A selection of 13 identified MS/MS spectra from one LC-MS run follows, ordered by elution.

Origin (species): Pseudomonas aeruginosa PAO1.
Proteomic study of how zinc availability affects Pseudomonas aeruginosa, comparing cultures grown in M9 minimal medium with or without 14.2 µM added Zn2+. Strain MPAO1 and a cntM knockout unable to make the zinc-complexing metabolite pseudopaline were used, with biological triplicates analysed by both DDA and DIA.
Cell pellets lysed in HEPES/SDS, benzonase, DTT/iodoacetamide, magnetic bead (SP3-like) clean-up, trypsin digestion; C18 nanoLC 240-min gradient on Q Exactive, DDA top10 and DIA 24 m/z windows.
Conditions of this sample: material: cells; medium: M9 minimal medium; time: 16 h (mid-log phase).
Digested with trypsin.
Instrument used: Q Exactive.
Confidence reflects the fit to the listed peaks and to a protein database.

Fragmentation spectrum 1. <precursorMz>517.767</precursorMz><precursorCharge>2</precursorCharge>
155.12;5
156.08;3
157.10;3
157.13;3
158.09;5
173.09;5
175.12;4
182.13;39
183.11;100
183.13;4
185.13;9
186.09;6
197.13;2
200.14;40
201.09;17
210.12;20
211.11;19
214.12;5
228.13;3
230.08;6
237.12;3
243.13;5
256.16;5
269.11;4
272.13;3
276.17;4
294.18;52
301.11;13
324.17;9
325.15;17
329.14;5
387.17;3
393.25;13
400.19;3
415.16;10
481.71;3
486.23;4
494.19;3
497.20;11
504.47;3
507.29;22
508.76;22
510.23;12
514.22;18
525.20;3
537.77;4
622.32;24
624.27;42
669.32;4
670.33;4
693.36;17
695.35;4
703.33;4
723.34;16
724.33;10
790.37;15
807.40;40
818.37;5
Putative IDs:
1. QVNADNVFK, 99%
Modified residues: none
Chemical formula: C45H71N13O15
Calculated mass: 1033.5193 Da
Explained intensity: 61%
Residues whose order the peaks leave open: Q1-V2, F8-K9
Annotated peaks:
155.12;5 [?]
156.08;3 [?]
157.10;3 [?]
157.13;3 [?]
158.09;5 [internal-NA-CO]
173.09;5 [?]
175.12;4 [?]
182.13;39 [?]
183.11;100 [?]
183.13;4 [?]
185.13;9 [?]
186.09;6 [internal-NA]
197.13;2 [?]
200.14;40 [a2]
201.09;17 [?]
210.12;20 [b2-H2O]
211.11;19 [b2-NH3]
214.12;5 [internal-VN]
228.13;3 [b2]
230.08;6 [internal-DN]
237.12;3 [?]
243.13;5 [?]
256.16;5 [?]
269.11;4 [?]
272.13;3 [?]
276.17;4 [y2-H2O]
294.18;52 [y2]
301.11;13 [internal-NAD]
324.17;9 [b3-H2O]
325.15;17 [b3-NH3]
329.14;5 [internal-DNV]
387.17;3 [?]
393.25;13 [y3]
400.19;3 [?]
415.16;10 [internal-NADN]
481.71;3 [?]
486.23;4 [?]
494.19;3 [?]
497.20;11 [?]
504.47;3 [?]
507.29;22 [y4]
508.76;22 [precursor-H2O^2]
510.23;12 [b5-H2O]
514.22;18 [?]
525.20;3 [?]
537.77;4 [?]
622.32;24 [y5]
624.27;42 [b6-H2O]
669.32;4 [?]
670.33;4 [?]
693.36;17 [y6]
695.35;4 [?]
703.33;4 [?]
723.34;16 [b7-H2O]
724.33;10 [b7-NH3]
790.37;15 [y7-NH3]
807.40;40 [y7]
818.37;5 [?]

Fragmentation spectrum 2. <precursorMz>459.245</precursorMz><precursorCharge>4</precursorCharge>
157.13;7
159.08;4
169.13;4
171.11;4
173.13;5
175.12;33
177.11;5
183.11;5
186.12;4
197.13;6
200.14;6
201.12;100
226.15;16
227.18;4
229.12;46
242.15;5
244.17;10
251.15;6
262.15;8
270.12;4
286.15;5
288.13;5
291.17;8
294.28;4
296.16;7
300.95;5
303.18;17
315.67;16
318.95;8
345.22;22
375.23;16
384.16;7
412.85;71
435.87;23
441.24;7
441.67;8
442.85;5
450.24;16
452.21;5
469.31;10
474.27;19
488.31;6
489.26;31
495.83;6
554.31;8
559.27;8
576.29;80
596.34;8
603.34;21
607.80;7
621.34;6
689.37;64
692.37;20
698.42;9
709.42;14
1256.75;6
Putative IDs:
1. HILHEVTSPQAFEGLR, 90%
Modified residues: none
Chemical formula: C82H128N24O24
Calculated mass: 1832.9533 Da
Explained intensity: 17%
Residues whose order the peaks leave open: H1-I2, L3-E5, V6-Q10, G14-L15
Annotated peaks:
157.13;7 [?]
159.08;4 [?]
169.13;4 [?]
171.11;4 [?]
173.13;5 [?]
175.12;33 [y1]
177.11;5 [?]
183.11;5 [?]
186.12;4 [?]
197.13;6 [?]
200.14;6 [?]
201.12;100 [?]
226.15;16 [?]
227.18;4 [?]
229.12;46 [?]
242.15;5 [b4-H2O^2]
244.17;10 [?]
251.15;6 [b2]
262.15;8 [?]
270.12;4 [?]
286.15;5 [?]
288.13;5 [?]
291.17;8 [?]
294.28;4 [?]
296.16;7 [?]
300.95;5 [?]
303.18;17 [?]
315.67;16 [b5^2]
318.95;8 [?]
345.22;22 [y3]
375.23;16 [?]
384.16;7 [?]
412.85;71 [?]
435.87;23 [?]
441.24;7 [?]
441.67;8 [?]
442.85;5 [?]
450.24;16 [b8-H2O^2]
452.21;5 [?]
469.31;10 [?]
474.27;19 [y4]
488.31;6 [?]
489.26;31 [?]
495.83;6 [?]
554.31;8 [?]
559.27;8 [?]
576.29;80 [?]
596.34;8 [?]
603.34;21 [?]
607.80;7 [?]
621.34;6 [y5]
689.37;64 [?]
692.37;20 [y6]
698.42;9 [?]
709.42;14 [?]
1256.75;6 [?]
Further peaks fit a co-eluting peptide: AIKDPALLQALASAPKPK (4+, m/z 458.78): y2 244.17, y4 469.31, b6 596.34, y7 698.42, b7 709.42

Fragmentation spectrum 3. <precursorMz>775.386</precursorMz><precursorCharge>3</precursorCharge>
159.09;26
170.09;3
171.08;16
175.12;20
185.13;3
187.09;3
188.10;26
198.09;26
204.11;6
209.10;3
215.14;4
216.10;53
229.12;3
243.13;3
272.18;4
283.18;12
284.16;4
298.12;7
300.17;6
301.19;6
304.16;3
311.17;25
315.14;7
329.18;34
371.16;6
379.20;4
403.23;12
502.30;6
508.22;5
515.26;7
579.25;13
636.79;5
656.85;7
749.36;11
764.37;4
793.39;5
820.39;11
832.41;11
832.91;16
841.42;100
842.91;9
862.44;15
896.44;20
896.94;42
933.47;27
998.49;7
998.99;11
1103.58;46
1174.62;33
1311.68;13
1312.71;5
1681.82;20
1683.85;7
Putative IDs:
1. NTLWQPGTDHAGIATQMVVER, 99%
Modified residues: none
Chemical formula: C100H158N30O32S
Calculated mass: 2323.1379 Da
Explained intensity: 85%
Residues whose order the peaks leave open: N1-T2, P6-G7, T8-D9, G12-I13, T15-M17
Annotated peaks:
159.09;26 [immonium W]
170.09;3 [?]
171.08;16 [?]
175.12;20 [y1]
185.13;3 [internal-IA]
187.09;3 [?]
188.10;26 [a2]
198.09;26 [b2-H2O]
204.11;6 [?]
209.10;3 [internal-HA]
215.14;4 [internal-TL]
216.10;53 [b2]
229.12;3 [internal-VE]
243.13;3 [?]
272.18;4 [internal-LW-CO]
283.18;12 [?]
284.16;4 [?]
298.12;7 [?]
300.17;6 [internal-LW]
301.19;6 [a3]
304.16;3 [y2]
311.17;25 [b3-H2O]
315.14;7 [internal-WQ]
329.18;34 [b3]
371.16;6 [internal-PGTD]
379.20;4 [?]
403.23;12 [y3]
502.30;6 [y4]
508.22;5 [internal-PGTDH]
515.26;7 [b4]
579.25;13 [internal-PGTDHA]
636.79;5 [?]
656.85;7 [?]
749.36;11 [?]
764.37;4 [y14^2]
793.39;5 [?]
820.39;11 [?]
832.41;11 [y16-H2O^2]
832.91;16 [y16-NH3^2]
841.42;100 [y16^2]
842.91;9 [?]
862.44;15 [y7]
896.44;20 [y17-H2O^2]
896.94;42 [y17-NH3^2]
933.47;27 [y8]
998.49;7 [y18^2]
998.99;11 [y18^2 13C]
1103.58;46 [y10]
1174.62;33 [y11]
1311.68;13 [y12]
1312.71;5 [?]
1681.82;20 [y16]
1683.85;7 [?]

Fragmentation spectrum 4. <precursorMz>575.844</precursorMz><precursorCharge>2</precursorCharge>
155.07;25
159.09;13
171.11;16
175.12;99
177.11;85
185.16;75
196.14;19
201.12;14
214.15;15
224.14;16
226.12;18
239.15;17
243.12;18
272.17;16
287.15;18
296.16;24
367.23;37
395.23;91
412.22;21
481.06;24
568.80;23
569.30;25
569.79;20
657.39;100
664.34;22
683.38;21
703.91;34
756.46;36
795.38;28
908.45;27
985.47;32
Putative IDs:
1. [-17.0265]-QALVVPGSGLVK, 90%
Modified residues: cyclisation to pyroglutamate on the N-terminus
Chemical formula: C53H91N13O15
Calculated mass: 1149.6758 Da
Explained intensity: 30%
Residues whose order the peaks leave open: Q1-L3, P6-K12
Annotated peaks:
155.07;25 [?]
159.09;13 [?]
171.11;16 [?]
175.12;99 [?]
177.11;85 [?]
185.16;75 [?]
196.14;19 [?]
201.12;14 [?]
214.15;15 [?]
224.14;16 [?]
226.12;18 [?]
239.15;17 [?]
243.12;18 [?]
272.17;16 [?]
287.15;18 [?]
296.16;24 [b3]
367.23;37 [a4]
395.23;91 [b4]
412.22;21 [internal-PGSGL]
481.06;24 [?]
568.80;23 [?]
569.30;25 [?]
569.79;20 [?]
657.39;100 [y7]
664.34;22 [?]
683.38;21 [?]
703.91;34 [?]
756.46;36 [y8]
795.38;28 [?]
908.45;27 [?]
985.47;32 [?]

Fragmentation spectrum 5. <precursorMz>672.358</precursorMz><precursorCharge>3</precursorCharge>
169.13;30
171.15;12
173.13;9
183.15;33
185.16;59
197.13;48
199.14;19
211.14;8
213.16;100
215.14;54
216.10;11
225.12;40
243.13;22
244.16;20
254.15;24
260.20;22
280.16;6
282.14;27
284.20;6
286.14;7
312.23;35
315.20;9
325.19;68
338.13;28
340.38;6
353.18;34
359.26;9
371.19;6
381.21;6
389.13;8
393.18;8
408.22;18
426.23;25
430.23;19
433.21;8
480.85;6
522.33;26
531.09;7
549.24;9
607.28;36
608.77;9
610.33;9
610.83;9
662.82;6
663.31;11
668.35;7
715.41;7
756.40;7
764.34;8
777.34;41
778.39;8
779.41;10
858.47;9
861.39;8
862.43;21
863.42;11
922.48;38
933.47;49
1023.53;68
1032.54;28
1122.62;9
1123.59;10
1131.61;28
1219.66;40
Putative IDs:
1. ELGAPLNTPVTGDDIYVLK, 99%
Modified residues: none
Chemical formula: C91H147N21O30
Calculated mass: 2014.0623 Da
Explained intensity: 39%
Residues whose order the peaks leave open: E1-L2, P5-T8, G12-I15, L18-K19
Annotated peaks:
169.13;30 [?]
171.15;12 [?]
173.13;9 [?]
183.15;33 [?]
185.16;59 [?]
197.13;48 [?]
199.14;19 [?]
211.14;8 [?]
213.16;100 [?]
215.14;54 [a2]
216.10;11 [?]
225.12;40 [b2-H2O]
243.13;22 [b2]
244.16;20 [?]
254.15;24 [?]
260.20;22 [y2]
280.16;6 [?]
282.14;27 [b3-H2O]
284.20;6 [?]
286.14;7 [?]
312.23;35 [?]
315.20;9 [?]
325.19;68 [internal-PLN]
338.13;28 [?]
340.38;6 [?]
353.18;34 [b4-H2O]
359.26;9 [y3]
371.19;6 [b4]
381.21;6 [?]
389.13;8 [internal-TGDD]
393.18;8 [?]
408.22;18 [?]
426.23;25 [internal-PLNT]
430.23;19 [?]
433.21;8 [?]
480.85;6 [?]
522.33;26 [y4]
531.09;7 [?]
549.24;9 [?]
607.28;36 [?]
608.77;9 [?]
610.33;9 [y11^2]
610.83;9 [y11^2 13C]
662.82;6 [?]
663.31;11 [?]
668.35;7 [?]
715.41;7 [?]
756.40;7 [?]
764.34;8 [?]
777.34;41 [?]
778.39;8 [b8-H2O]
779.41;10 [b8-NH3]
858.47;9 [y16^2]
861.39;8 [?]
862.43;21 [?]
863.42;11 [?]
922.48;38 [y8]
933.47;49 [?]
1023.53;68 [y9]
1032.54;28 [?]
1122.62;9 [y10]
1123.59;10 [?]
1131.61;28 [?]
1219.66;40 [y11]

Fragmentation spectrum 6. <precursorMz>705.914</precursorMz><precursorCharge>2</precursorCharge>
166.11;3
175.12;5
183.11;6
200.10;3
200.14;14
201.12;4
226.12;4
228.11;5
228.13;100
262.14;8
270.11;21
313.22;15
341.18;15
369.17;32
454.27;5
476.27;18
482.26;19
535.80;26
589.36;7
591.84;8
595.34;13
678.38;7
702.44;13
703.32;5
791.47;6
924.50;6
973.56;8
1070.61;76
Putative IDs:
1. GGLLPGDVILTIDK, 99%
Modified residues: none
Chemical formula: C64H111N15O20
Calculated mass: 1409.8130 Da
Explained intensity: 78%
Residues whose order the peaks leave open: G1-L3, G6-V8, T11-I12, D13-K14
Annotated peaks:
166.11;3 [?]
175.12;5 [?]
183.11;6 [?]
200.10;3 [?]
200.14;14 [a3]
201.12;4 [?]
226.12;4 [?]
228.11;5 [?]
228.13;100 [b3]
262.14;8 [y2]
270.11;21 [internal-PGD]
313.22;15 [?]
341.18;15 [?]
369.17;32 [internal-PGDV]
454.27;5 [?]
476.27;18 [y4]
482.26;19 [internal-PGDVI]
535.80;26 [y10^2]
589.36;7 [y5]
591.84;8 [?]
595.34;13 [internal-PGDVIL]
678.38;7 [?]
702.44;13 [y6]
703.32;5 [?]
791.47;6 [?]
924.50;6 [?]
973.56;8 [y9]
1070.61;76 [y10]

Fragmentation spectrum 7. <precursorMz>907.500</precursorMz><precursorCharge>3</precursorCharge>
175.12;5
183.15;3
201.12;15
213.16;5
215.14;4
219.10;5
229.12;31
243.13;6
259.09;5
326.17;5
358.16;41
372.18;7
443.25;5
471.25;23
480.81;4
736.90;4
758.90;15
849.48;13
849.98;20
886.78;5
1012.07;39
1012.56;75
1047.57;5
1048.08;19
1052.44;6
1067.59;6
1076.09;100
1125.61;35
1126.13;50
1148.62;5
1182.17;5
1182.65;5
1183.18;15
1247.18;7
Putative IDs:
1. VEELVGAPIDIISTGPDRNETIILR, 90%
Modified residues: none
Chemical formula: C119H202N32O40
Calculated mass: 2719.4756 Da
Explained intensity: 76%
Residues whose order the peaks leave open: V1-E2, P8-D10, I11-L24
Annotated peaks:
175.12;5 [y1]
183.15;3 [?]
201.12;15 [a2]
213.16;5 [internal-LV]
215.14;4 [internal-TI]
219.10;5 [?]
229.12;31 [b2]
243.13;6 [internal-EL]
259.09;5 [internal-EE]
326.17;5 [internal-PID]
358.16;41 [b3]
372.18;7 [internal-EEL]
443.25;5 [a4]
471.25;23 [b4]
480.81;4 [?]
736.90;4 [?]
758.90;15 [?]
849.48;13 [y15^2]
849.98;20 [y15^2 13C]
886.78;5 [?]
1012.07;39 [y18^2]
1012.56;75 [y18^2 13C]
1047.57;5 [y19^2]
1048.08;19 [?]
1052.44;6 [?]
1067.59;6 [y20-NH3^2]
1076.09;100 [y20^2]
1125.61;35 [y21^2]
1126.13;50 [?]
1148.62;5 [?]
1182.17;5 [y22^2]
1182.65;5 [?]
1183.18;15 [?]
1247.18;7 [?]

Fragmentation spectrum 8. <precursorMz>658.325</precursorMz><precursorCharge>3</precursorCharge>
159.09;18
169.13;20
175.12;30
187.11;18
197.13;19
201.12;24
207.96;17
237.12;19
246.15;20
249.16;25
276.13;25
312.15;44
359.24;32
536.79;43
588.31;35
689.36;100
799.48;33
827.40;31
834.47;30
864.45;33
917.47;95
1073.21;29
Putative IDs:
1. LYDTYGFPVDLTNDIAR, 90%
Modified residues: none
Chemical formula: C90H133N21O29
Calculated mass: 1971.9578 Da
Explained intensity: 57%
Residues whose order the peaks leave open: L1-V9, D10-L11, N13-D14
Annotated peaks:
159.09;18 [?]
169.13;20 [internal-PV-CO]
175.12;30 [y1]
187.11;18 [?]
197.13;19 [internal-PV]
201.12;24 [?]
207.96;17 [?]
237.12;19 [?]
246.15;20 [y2]
249.16;25 [a2]
276.13;25 [?]
312.15;44 [internal-PVD]
359.24;32 [y3]
536.79;43 [?]
588.31;35 [y5]
689.36;100 [y6]
799.48;33 [?]
827.40;31 [?]
834.47;30 [?]
864.45;33 [?]
917.47;95 [y8]
1073.21;29 [?]

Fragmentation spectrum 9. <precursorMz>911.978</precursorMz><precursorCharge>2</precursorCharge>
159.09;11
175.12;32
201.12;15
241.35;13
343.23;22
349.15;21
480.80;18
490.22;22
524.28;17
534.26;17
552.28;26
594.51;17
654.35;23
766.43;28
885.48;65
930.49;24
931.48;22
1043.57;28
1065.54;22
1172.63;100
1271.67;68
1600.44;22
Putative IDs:
1. VDLSHVEILVLDEADR, 90%
Modified residues: none
Chemical formula: C79H131N21O28
Calculated mass: 1821.9472 Da
Explained intensity: 55%
Residues whose order the peaks leave open: V1-H5, L9-D12, E13-D15
Annotated peaks:
159.09;11 [?]
175.12;32 [y1]
201.12;15 [internal-LS]
241.35;13 [?]
343.23;22 [?]
349.15;21 [?]
480.80;18 [?]
490.22;22 [y4]
524.28;17 [a5]
534.26;17 [b5-H2O]
552.28;26 [b5]
594.51;17 [?]
654.35;23 [?]
766.43;28 [?]
885.48;65 [?]
930.49;24 [y8]
931.48;22 [?]
1043.57;28 [y9]
1065.54;22 [?]
1172.63;100 [y10]
1271.67;68 [y11]
1600.44;22 [?]

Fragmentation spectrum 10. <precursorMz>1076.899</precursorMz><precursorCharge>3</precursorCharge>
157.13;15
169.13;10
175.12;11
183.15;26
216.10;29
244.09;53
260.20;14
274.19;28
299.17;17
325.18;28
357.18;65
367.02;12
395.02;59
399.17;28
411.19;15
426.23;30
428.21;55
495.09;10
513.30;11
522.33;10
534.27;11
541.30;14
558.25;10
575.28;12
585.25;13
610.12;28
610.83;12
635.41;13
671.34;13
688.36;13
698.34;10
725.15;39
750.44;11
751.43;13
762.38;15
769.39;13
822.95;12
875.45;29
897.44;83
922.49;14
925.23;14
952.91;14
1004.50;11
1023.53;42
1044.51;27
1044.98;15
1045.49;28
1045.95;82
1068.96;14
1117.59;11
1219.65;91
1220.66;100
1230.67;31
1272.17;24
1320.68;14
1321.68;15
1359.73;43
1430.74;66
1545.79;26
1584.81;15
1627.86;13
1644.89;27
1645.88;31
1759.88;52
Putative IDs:
1. ALNELFPDWKELGAPLNTPVTGDDIYVLK, 90%
Modified residues: none
Chemical formula: C150H230N34O45
Calculated mass: 3227.6754 Da
Explained intensity: 44%
Residues whose order the peaks leave open: A1-N3, P7-A14, P15-N17, P19-V20, G22-D23, Y26-V27, L28-K29
Annotated peaks:
157.13;15 [a2]
169.13;10 [?]
175.12;11 [?]
183.15;26 [?]
216.10;29 [?]
244.09;53 [?]
260.20;14 [y2]
274.19;28 [?]
299.17;17 [b3]
325.18;28 [internal-PLN]
357.18;65 [internal-LNE]
367.02;12 [?]
395.02;59 [?]
399.17;28 [internal-PDW]
411.19;15 [b4-NH3]
426.23;30 [internal-PLNT]
428.21;55 [b4]
495.09;10 [?]
513.30;11 [a5]
522.33;10 [y4]
534.27;11 [?]
541.30;14 [b5]
558.25;10 [?]
575.28;12 [?]
585.25;13 [internal-PVTGDD]
610.12;28 [?]
610.83;12 [?]
635.41;13 [y5]
671.34;13 [b6-NH3]
688.36;13 [b6]
698.34;10 [?]
725.15;39 [?]
750.44;11 [y6]
751.43;13 [?]
762.38;15 [?]
769.39;13 [internal-PDWKEL]
822.95;12 [y15^2]
875.45;29 [?]
897.44;83 [?]
922.49;14 [y8]
925.23;14 [?]
952.91;14 [?]
1004.50;11 [?]
1023.53;42 [y9]
1044.51;27 [?]
1044.98;15 [?]
1045.49;28 [?]
1045.95;82 [?]
1068.96;14 [?]
1117.59;11 [?]
1219.65;91 [y11]
1220.66;100 [y11 13C]
1230.67;31 [?]
1272.17;24 [?]
1320.68;14 [y12]
1321.68;15 [y12 13C]
1359.73;43 [?]
1430.74;66 [?]
1545.79;26 [?]
1584.81;15 [b14]
1627.86;13 [y15-NH3]
1644.89;27 [y15]
1645.88;31 [y15 13C]
1759.88;52 [?]

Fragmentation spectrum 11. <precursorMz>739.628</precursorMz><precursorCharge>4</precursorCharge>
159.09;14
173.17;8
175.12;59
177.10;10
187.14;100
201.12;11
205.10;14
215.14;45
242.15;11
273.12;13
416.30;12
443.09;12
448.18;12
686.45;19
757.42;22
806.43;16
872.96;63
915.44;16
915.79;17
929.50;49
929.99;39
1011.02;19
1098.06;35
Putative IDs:
1. LTNGFEVSSYIGGEGHNLQEHSVVLIR, 90%
Modified residues: none
Chemical formula: C130H203N37O42
Calculated mass: 2954.4886 Da
Explained intensity: 73%
Residues whose order the peaks leave open: L1-T2, N3-V7, G12-H21, S22-I26
Annotated peaks:
159.09;14 [?]
173.17;8 [?]
175.12;59 [y1]
177.10;10 [internal-GF-CO]
187.14;100 [a2]
201.12;11 [?]
205.10;14 [internal-GF]
215.14;45 [b2]
242.15;11 [internal-LQ]
273.12;13 [internal-TNG]
416.30;12 [?]
443.09;12 [?]
448.18;12 [internal-NGFE]
686.45;19 [y6]
757.42;22 [?]
806.43;16 [?]
872.96;63 [y16^2]
915.44;16 [?]
915.79;17 [?]
929.50;49 [y17^2]
929.99;39 [?]
1011.02;19 [y18^2]
1098.06;35 [y20^2]

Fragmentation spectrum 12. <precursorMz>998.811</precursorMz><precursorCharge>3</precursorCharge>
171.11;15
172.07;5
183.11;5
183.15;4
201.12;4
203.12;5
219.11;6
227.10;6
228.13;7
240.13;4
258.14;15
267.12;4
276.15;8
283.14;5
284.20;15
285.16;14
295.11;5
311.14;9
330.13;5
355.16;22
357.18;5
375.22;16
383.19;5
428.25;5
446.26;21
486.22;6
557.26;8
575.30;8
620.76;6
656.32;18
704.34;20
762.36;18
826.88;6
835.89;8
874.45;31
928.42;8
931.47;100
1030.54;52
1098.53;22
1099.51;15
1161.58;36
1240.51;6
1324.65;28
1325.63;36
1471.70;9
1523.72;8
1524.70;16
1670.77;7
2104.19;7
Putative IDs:
1. GILNGDYDHLPEQAFYMVGGIEEAVEK, 99%
Modified residues: none
Chemical formula: C134H200N32O44S
Calculated mass: 2993.4117 Da
Explained intensity: 77%
Residues whose order the peaks leave open: G1-I2, N4-L10, P11-A14, G20-I21, E26-K27
Annotated peaks:
171.11;15 [b2]
172.07;5 [internal-NG]
183.11;5 [?]
183.15;4 [?]
201.12;4 [?]
203.12;5 [?]
219.11;6 [internal-AF]
227.10;6 [internal-PE]
228.13;7 [internal-LN]
240.13;4 [?]
258.14;15 [y2-H2O]
267.12;4 [internal-YM-CO]
276.15;8 [y2]
283.14;5 [?]
284.20;15 [b3]
285.16;14 [internal-LNG]
295.11;5 [internal-YM]
311.14;9 [internal-FY]
330.13;5 [internal-EEA]
355.16;22 [internal-PEQ]
357.18;5 [internal-GGIE]
375.22;16 [y3]
383.19;5 [?]
428.25;5 [y4-H2O]
446.26;21 [y4]
486.22;6 [?]
557.26;8 [?]
575.30;8 [y5]
620.76;6 [?]
656.32;18 [?]
704.34;20 [y6]
762.36;18 [b14^2]
826.88;6 [b15-H2O^2]
835.89;8 [b15^2]
874.45;31 [y8]
928.42;8 [?]
931.47;100 [y9]
1030.54;52 [y10]
1098.53;22 [b10]
1099.51;15 [?]
1161.58;36 [y11]
1240.51;6 [?]
1324.65;28 [y12]
1325.63;36 [?]
1471.70;9 [y13]
1523.72;8 [b14]
1524.70;16 [?]
1670.77;7 [b15]
2104.19;7 [?]

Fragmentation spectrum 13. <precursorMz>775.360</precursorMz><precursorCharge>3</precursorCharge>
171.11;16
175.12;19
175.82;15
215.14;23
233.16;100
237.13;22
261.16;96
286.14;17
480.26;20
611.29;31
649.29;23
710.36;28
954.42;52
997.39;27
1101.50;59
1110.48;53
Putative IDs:
1. EAC[+57.0215]DEHGVVLIFDEVMTGFR, 90%
Modified residues: carbamidomethylation on C3
Chemical formula: C101H154N26O33S2
Calculated mass: 2323.0613 Da
Explained intensity: 81%
Residues whose order the peaks leave open: E1-V9, D13-E14, T17-F19
Annotated peaks:
171.11;16 [?]
175.12;19 [y1]
175.82;15 [?]
215.14;23 [?]
233.16;100 [internal-IF-CO]
237.13;22 [?]
261.16;96 [internal-IF]
286.14;17 [?]
480.26;20 [y4]
611.29;31 [y5]
649.29;23 [?]
710.36;28 [y6]
954.42;52 [y8]
997.39;27 [b9]
1101.50;59 [y9]
1110.48;53 [b10]